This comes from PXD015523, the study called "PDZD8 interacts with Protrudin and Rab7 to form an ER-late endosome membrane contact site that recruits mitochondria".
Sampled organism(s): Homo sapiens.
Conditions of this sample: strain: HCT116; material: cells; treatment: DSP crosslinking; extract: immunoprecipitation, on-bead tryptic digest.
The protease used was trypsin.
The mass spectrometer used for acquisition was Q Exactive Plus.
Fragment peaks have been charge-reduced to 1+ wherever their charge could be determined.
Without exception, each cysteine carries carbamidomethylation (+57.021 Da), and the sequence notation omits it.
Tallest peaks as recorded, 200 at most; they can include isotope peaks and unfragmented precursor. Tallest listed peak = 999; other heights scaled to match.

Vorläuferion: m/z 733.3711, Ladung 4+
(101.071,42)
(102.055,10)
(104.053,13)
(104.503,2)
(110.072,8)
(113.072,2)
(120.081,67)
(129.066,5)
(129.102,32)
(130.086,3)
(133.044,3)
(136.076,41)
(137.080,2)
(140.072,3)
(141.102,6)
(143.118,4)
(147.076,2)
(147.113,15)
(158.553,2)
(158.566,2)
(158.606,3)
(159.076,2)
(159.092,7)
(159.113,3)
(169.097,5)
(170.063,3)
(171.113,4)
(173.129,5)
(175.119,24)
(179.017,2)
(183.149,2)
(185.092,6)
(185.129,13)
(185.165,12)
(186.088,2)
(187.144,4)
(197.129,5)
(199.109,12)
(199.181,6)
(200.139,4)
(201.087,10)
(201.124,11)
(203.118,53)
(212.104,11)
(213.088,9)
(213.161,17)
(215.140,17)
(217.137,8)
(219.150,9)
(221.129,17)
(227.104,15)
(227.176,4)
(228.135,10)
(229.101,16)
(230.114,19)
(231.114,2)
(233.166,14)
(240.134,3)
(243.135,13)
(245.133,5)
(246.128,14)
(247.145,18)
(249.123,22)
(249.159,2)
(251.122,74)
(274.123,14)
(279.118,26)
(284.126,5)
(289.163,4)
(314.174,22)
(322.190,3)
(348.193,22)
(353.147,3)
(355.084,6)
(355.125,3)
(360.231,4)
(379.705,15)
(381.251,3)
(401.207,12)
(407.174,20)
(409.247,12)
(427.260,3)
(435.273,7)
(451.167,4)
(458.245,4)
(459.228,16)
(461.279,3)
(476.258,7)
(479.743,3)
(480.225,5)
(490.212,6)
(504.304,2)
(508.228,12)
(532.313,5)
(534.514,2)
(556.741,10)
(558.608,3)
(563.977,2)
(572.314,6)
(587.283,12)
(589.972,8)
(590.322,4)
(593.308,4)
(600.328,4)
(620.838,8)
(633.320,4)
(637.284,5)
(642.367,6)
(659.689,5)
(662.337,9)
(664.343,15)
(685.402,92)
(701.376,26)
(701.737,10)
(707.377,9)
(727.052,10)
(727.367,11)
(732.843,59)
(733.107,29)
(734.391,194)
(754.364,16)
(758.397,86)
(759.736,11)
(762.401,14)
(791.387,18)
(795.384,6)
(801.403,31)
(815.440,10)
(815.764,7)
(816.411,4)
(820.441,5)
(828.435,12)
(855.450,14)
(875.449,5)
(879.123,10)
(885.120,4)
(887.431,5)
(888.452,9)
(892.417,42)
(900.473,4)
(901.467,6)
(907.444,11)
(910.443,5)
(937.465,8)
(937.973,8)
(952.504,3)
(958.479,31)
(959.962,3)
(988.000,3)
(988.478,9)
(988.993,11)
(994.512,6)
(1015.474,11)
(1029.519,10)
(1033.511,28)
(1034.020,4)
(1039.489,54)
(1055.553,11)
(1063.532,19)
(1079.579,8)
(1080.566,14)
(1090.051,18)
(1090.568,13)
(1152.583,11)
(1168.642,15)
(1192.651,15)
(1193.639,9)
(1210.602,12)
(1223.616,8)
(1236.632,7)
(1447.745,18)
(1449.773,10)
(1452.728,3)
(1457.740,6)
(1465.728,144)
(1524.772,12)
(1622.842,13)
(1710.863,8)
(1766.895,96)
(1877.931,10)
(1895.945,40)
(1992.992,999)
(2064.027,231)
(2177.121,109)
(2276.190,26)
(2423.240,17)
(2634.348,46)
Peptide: FMQTFVLAPEGSVANKFYVHNDIFR (confidence 99%)
Modifications: none; Elemental formula: C137H200N34O36S; Monoisotopic mass: 2929.4585 Da; Cleavages seen: 21 of 24; Protein match: Ras GTPase-activating protein-binding protein 1 (G3BP1, Q13283); Residues: 108-132; Residues the ladder does not order: F1-M2, N15-K16, N21-D22
What each peak is:
- 1992.992: y17
- 2064.027: y18
- 2177.121: y19
- 1766.895: y15
- 251.122: a2
- 120.081: imm F
- 2634.348: y23-H2O
- 101.071: imm Q
- 136.076: imm Y
- 1895.945: y16
- 801.403: y6
- 2276.190: y20
- 279.118: b2
- 175.119: y1
- 249.123: internal TF
- 348.193: internal TFV
- 407.174: b3
- 230.114: internal QT
- 1063.532: y8
- 247.145: internal FV
- 2423.240: y21
- 213.161: internal VL
- 221.129: internal TF-CO
- 754.364: b6
- 227.104: internal PE
- 664.343: y5
- 762.401: y12 2+
- 1080.566: y19-NH3 2+
- 855.450: y14 2+
- 104.053: imm M
- 185.129: internal LA
- 1622.842: y13
- 185.165: internal VL-CO
- 508.228: b4
- 199.109: internal PE-CO
- 401.207: y6 2+
- 1210.602: y9
- 212.104: internal QT-H2O
- 102.055: imm E
- 1877.931: y16-H2O
- 988.478: y17-NH3 2+
- 219.150: internal FV-CO
- 110.072: imm H
- 435.273: y3
- 490.212: b4-H2O
- 141.102: internal AP-CO
- 284.126: internal PEG
- 480.225: a4
- 875.449: y15-NH3 2+
- 169.097: internal AP
- 637.284: b5-H2O
- 900.473: y7
- 360.231: internal FVL
- 171.113: internal VA
- 143.118: internal VA-CO
- 322.190: y2
- 988.000: y17-H2O 2+
- 381.251: internal VLAP
- 1452.728: y11
- 461.279: internal TFVL
- 137.080: imm Y isotope
- 231.114: internal TF-H2O
- 186.088: internal AN